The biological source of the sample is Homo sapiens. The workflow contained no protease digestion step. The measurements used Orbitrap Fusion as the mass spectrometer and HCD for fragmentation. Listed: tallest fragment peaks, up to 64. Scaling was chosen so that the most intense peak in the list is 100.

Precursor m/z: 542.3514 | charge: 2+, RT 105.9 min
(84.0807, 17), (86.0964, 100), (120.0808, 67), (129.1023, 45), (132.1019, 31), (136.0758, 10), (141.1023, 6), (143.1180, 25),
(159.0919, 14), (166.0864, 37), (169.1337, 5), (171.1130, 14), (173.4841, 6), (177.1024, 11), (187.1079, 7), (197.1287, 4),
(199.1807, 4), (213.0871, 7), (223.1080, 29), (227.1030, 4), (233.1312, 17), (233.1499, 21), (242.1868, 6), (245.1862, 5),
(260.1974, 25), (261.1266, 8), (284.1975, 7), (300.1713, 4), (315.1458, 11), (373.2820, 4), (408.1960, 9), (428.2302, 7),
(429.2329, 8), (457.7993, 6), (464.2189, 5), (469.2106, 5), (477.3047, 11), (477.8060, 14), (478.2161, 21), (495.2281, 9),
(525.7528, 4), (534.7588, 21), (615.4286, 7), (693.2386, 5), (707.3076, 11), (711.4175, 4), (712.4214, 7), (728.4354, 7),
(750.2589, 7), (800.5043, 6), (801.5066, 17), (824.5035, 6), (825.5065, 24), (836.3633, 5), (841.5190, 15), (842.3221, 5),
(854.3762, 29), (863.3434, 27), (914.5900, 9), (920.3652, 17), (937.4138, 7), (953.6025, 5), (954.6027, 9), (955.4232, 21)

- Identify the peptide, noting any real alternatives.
  GLLWQIIKI
Match probability: 98%
Could also be: none

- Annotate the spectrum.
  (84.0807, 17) imm. K-NH3, (86.0964, 100) imm. L/I, (120.0808, 67) ?, (129.1023, 45) ?, (132.1019, 31) y1, (136.0758, 10) ?, (141.1023, 6) ?, (143.1180, 25) a2,
(159.0919, 14) imm. W, (166.0864, 37) ?, (169.1337, 5) ?, (171.1130, 14) b2, (173.4841, 6) ?, (177.1024, 11) ?, (187.1079, 7) ?, (197.1287, 4) ?,
(199.1807, 4) ?, (213.0871, 7) ?, (223.1080, 29) ?, (227.1030, 4) ?, (233.1312, 17) ?, (233.1499, 21) ?, (242.1868, 6) y2-H2O, (245.1862, 5) ?,
(260.1974, 25) y2, (261.1266, 8) ?, (284.1975, 7) b3, (300.1713, 4) ?, (315.1458, 11) ?, (373.2820, 4) y3, (408.1960, 9) ?, (428.2302, 7) int LWQ,
(429.2329, 8) ?, (457.7993, 6) ?, (464.2189, 5) ?, (469.2106, 5) ?, (477.3047, 11) ?, (477.8060, 14) ?, (478.2161, 21) ?, (495.2281, 9) ?,
(525.7528, 4) ?, (534.7588, 21) ?, (615.4286, 7) ?, (693.2386, 5) ?, (707.3076, 11) ?, (711.4175, 4) b6, (712.4214, 7) ?, (728.4354, 7) ?,
(750.2589, 7) ?, (800.5043, 6) y6, (801.5066, 17) ?, (824.5035, 6) b7, (825.5065, 24) ?, (836.3633, 5) ?, (841.5190, 15) ?, (842.3221, 5) ?,
(854.3762, 29) ?, (863.3434, 27) ?, (914.5900, 9) ?, (920.3652, 17) ?, (937.4138, 7) ?, (953.6025, 5) ?, (954.6027, 9) ?, (955.4232, 21) ?

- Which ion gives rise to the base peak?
  Assignment for m/z 86.0964: imm. L/I, i.e. the immonium ion of leucine or isoleucine.